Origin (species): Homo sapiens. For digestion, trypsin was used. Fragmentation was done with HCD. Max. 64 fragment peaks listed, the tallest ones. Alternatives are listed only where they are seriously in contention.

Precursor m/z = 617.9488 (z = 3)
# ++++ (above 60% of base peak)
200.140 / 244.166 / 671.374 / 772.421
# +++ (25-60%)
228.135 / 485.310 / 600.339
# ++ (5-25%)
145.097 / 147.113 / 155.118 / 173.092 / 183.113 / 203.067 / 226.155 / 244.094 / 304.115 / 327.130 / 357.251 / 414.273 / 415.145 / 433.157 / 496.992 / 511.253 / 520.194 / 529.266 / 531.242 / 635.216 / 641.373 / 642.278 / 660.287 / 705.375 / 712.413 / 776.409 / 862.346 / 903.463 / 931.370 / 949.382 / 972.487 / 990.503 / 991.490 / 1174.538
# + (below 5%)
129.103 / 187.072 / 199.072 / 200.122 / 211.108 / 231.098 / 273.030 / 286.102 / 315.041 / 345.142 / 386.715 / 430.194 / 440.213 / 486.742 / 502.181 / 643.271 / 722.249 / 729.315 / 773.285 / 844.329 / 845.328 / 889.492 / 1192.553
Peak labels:
  147.113 y1 +K
  244.166 y2 +P
  357.251 y3 +L
  414.273 y4 +G
  485.310 y5 +A
  600.339 y6 +D
  671.374 y7 +A
  772.421 y8 +T
  386.715 y8++
  903.463 y9 +M
  990.503 y10 +S
  1192.553 y12 +SD
  228.135 b2 +NL
  430.194 b4 +SD
  531.242 b5 +T
  660.287 b6 +E
  862.346 b8 +SD
  949.382 b9 +S
  129.103 y1-H2O
  226.155 y2-H2O
  972.487 y10-H2O
  486.742 y10-H2O++
  1174.538 y12-H2O
  211.108 b2-NH3
  642.278 b6-H2O
  729.315 b7-H2O
  844.329 b8-H2O
  845.328 b8-NH3
  931.370 b9-H2O
  200.140 a2
  145.097 internal-TA-CO
  173.092 internal-TA
  187.072 internal-AD
  203.067 internal-SD
  231.098 internal-TE
  244.094 internal-DAG
  286.102 internal-SDT-H2O
  304.115 internal-SDT
  433.157 internal-SDTE
Peptide call: NLSDTESDSMTADAGLPK
Match confidence: 99%
Protein match: Uncharacterized protein C19orf44 (C19orf44, Q9H6X5); Residues: 112-129; Observed mass: 1850.825 Da; Residues whose order the peaks leave open: N1-L2, S3-D4, S7-D8